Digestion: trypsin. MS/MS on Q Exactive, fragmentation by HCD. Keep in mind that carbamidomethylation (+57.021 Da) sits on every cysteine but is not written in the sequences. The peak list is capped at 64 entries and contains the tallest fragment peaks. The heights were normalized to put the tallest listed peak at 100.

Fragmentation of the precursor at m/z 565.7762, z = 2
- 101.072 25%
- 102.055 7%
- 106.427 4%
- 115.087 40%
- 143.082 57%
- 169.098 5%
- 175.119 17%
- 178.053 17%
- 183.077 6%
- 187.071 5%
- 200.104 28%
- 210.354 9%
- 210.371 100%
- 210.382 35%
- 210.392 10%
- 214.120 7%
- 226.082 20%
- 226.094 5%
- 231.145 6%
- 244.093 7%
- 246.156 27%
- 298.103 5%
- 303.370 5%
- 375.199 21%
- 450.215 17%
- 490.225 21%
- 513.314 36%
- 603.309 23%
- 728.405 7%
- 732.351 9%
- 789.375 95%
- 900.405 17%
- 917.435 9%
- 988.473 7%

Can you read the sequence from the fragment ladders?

Given a precursor m/z of 565.7762 and a charge of 2+, the neutral mass equals 1129.538 Da.

y ladder, starting at 19.018 for water plus a proton, read from the C-terminus:
y1 175.119: +156.101 = R
y2 246.156: +71.037 = A
y3 375.199: +129.043 = E
y4 490.225: +115.026 = D
y5 603.309: +113.084 = L/I
y6 732.351: +129.042 = E
y7 789.375: +57.024 = G
y8 917.435: +128.060 = Q
y9 988.473: +71.038 = A
Subtract the last y ion from the whole peptide (MH+): 142.07 = tentatively A + A

The b series goes from the N-terminus, and its starting value is a proton (1.007):
b2 143.082: +142.075 = tentatively A + A
b3 214.120: +71.038 = A

What the steps support is [142.075 Da]AQGELDEAR; they leave the rest open. L stands for leucine or isoleucine, which have the same mass.

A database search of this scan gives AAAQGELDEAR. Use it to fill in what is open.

Gap 142.075 -> AA (142.074)
Whole peptide: calculated 1129.536 Da, measured 1129.538.

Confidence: firm
Peak identities: 175.119 -> y1+, 246.156 -> y2+, 375.199 -> y3+, 490.225 -> y4+, 603.309 -> y5+, 732.351 -> y6+, 789.375 -> y7+, 917.435 -> y8+, 988.473 -> y9+, 143.082 -> b2+, 214.120 -> b3+, 900.405 -> y8-NH3+, 450.215 -> y8-H2O++, 115.087 -> a2+, 187.071 -> int(GE), 200.104 -> int(AQ), 101.072 -> imm(Q), 102.055 -> imm(E)